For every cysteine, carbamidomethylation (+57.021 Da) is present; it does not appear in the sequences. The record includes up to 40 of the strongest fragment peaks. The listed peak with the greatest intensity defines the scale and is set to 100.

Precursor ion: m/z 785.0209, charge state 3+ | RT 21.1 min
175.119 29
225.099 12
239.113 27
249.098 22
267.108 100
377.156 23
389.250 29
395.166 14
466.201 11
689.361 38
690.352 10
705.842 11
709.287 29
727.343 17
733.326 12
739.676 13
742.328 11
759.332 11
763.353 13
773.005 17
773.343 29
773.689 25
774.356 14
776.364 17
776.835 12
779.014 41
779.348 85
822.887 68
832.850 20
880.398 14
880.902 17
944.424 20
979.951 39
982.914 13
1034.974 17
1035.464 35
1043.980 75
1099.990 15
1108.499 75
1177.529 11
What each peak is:
mz,ion
175.119,y1
225.099,HS internal
239.113,a2
249.098,b2-H2O
267.108,b2
377.156,b3-H2O
389.250,y3
395.166,b3
466.201,b4
689.361,y6
709.287,b6
727.343,y13-NH3^2
779.014,prec-H2O^3
779.348,prec-NH3^3
822.887,y15^2
832.850,b15^2
880.398,y16^2
880.902,y16^2 13C
944.424,y17^2
979.951,y18^2
982.914,b18^2
1034.974,y19-H2O^2
1035.464,y19-NH3^2
1043.980,y19^2
1099.990,y20-NH3^2
1108.499,y20^2
1177.529,y11
First choice: HEQAQDSSRHSASQDGQDTIR (0.99)
Mods: none
Chemical formula: C91H145N35O39
Calculated monoisotopic mass: 2352.0439 Da
Explained intensity: 82%
Backbone bonds with an ion: 10 of 20
Protein match: Filaggrin (FLG, P20930)
Species: Homo sapiens
Measured neutral mass: 2352.041 Da
Stretches of unproven order: S7-H10, S11-D15, G16-D18, T19-I20

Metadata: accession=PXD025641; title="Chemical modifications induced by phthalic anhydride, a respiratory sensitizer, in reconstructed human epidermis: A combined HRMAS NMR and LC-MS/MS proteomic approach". The sample is from Homo sapiens. The sample: material: reconstructed human epidermis. Proteolysis was carried out with trypsin. Data acquired on Q Exactive HF.